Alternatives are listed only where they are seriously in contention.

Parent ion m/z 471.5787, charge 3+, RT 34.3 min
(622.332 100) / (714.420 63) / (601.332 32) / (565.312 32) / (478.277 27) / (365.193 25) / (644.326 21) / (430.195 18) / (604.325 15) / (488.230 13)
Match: TIKDEGFGSLW[Trp->Kynurenin]R
Confidence in the match: about even, 40%
Alternatives: something else (about even, 60%)
Peak labels: 622.332: y5 | 565.312: y4 | 478.277: y3 | 365.193: y2 | 644.326: b6 | 430.195: int. KDEG | 604.325: y5-H2O

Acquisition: The biological material was derived from Arabidopsis thaliana. Experimental condition: strain: Col-0; time: 2.5 weeks growth; medium: soil, 16 hour photoperiod. The digestion used trypsin. These spectra were measured on Q Exactive.